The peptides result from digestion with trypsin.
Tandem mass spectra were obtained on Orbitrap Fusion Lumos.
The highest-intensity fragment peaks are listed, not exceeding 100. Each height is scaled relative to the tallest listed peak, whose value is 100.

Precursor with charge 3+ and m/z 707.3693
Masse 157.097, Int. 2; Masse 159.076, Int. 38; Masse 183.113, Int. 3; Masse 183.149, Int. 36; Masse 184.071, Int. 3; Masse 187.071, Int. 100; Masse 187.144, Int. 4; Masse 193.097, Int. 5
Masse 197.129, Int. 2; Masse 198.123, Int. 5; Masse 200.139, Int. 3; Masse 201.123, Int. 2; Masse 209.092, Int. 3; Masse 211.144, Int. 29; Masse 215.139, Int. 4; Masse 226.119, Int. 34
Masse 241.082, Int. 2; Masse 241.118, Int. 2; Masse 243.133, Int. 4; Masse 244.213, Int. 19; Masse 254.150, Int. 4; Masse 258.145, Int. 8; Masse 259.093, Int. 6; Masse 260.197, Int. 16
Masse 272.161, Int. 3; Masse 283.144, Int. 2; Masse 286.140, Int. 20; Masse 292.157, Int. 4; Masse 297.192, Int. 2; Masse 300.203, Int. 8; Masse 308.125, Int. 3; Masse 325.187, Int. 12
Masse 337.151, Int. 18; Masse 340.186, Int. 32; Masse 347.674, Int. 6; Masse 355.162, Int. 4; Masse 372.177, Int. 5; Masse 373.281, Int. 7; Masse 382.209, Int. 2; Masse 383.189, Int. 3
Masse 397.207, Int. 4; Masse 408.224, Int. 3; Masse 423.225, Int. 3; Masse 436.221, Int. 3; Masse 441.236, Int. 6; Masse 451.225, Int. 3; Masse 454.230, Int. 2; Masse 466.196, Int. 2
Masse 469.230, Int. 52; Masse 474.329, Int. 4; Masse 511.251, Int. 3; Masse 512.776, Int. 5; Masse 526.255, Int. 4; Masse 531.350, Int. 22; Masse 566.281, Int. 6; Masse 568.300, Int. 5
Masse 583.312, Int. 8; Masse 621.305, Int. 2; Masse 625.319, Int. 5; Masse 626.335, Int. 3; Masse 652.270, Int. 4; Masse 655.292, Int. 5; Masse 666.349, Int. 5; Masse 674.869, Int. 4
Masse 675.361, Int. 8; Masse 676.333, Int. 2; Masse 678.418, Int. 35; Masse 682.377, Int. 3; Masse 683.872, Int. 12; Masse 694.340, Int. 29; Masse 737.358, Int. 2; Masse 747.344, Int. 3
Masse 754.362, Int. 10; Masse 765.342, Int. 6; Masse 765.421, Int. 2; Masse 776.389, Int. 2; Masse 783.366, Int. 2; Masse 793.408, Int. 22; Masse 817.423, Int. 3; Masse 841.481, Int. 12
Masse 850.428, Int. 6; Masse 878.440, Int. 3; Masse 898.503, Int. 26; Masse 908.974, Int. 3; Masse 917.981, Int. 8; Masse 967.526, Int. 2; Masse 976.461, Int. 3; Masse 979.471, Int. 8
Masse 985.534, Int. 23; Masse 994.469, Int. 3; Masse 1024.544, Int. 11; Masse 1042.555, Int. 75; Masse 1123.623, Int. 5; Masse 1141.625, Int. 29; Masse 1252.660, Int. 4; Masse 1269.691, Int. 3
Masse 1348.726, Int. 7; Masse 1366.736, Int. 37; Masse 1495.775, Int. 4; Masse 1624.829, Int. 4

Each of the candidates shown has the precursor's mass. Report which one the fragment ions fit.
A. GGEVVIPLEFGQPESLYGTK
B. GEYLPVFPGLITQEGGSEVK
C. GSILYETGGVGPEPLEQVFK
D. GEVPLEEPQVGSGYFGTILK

Candidate D.

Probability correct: 99%
What each peak is: 260.20 (y2), 373.28 (y3), 187.14 (y3^2), 474.33 (y4), 531.35 (y5), 678.42 (y6), 841.48 (y7), 898.50 (y8), 985.53 (y9), 1042.56 (y10), 1141.63 (y11), 1269.69 (y12), 1366.74 (y13), 683.87 (y13^2), 1495.78 (y14), 1624.83 (y15), 917.98 (y17^2), 187.07 (b2), 286.14 (b3), 383.19 (b4), 625.32 (b6), 754.36 (b7), 979.47 (b9), 1024.54 (y10-H2O), 512.78 (y10-H2O^2), 1123.62 (y11-H2O), 1252.66 (y12-NH3), 626.34 (y12-H2O^2), 1348.73 (y13-H2O), 674.87 (y13-H2O^2), 675.36 (y13-NH3^2), 908.97 (y17-H2O^2), 159.08 (a2), 258.15 (a3), 157.10 (internal VG), 183.15 (internal PL-CO), 197.13 (internal VP), 198.12 (internal PQ-CO), 211.14 (internal PL), 215.14 (internal TI), 226.12 (internal PQ), 241.08 (internal EE-H2O), 243.13 (internal LE), 254.15 (internal GTI-H2O), 259.09 (internal EE), 272.16 (internal GTI), 308.13 (internal SGY), 325.19 (internal PQV), 337.15 (internal EPQ-H2O), 340.19 (internal PLE), 355.16 (internal EPQ), 372.18 (internal LEE), 382.21 (internal PQVG), 454.23 (internal EPQV), 469.23 (internal PLEE), 566.28 (internal PLEEP), 694.34 (internal PLEEPQ)